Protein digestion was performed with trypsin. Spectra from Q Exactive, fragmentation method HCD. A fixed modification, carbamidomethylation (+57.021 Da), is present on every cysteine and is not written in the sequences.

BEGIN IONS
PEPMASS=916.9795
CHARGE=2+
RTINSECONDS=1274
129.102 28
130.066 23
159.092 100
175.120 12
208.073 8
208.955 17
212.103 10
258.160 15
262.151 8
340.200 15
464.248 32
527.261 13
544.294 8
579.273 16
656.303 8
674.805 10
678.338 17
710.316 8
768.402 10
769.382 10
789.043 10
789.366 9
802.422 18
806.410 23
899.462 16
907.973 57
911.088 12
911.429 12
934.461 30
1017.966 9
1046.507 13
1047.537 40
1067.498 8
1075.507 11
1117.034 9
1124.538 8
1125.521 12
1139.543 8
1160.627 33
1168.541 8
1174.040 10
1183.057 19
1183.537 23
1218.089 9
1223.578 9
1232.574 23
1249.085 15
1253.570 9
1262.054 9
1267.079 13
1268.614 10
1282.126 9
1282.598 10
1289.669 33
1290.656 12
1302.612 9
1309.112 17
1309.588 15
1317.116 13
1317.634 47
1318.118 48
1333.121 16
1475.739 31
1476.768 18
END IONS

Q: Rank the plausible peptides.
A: QTKWELLQQVDTSTR, 99%

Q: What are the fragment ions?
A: 159.09 -> immonium W, 175.12 -> y1, 212.10 -> b2-H2O, 258.16 -> y2-H2O, 340.20 -> b3-H2O, 464.25 -> y4, 527.26 -> b4-NH3, 544.29 -> b4, 579.27 -> y5, 656.30 -> b5-NH3, 678.34 -> y6, 768.40 -> b6-H2O, 769.38 -> b6-NH3, 789.37 -> y7-NH3, 802.42 -> y13 2+, 806.41 -> y7, 907.97 -> parent-H2O 2+, 934.46 -> y8, 1047.54 -> y9, 1160.63 -> y10, 1289.67 -> y11, 1475.74 -> y12

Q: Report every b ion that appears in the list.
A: b4.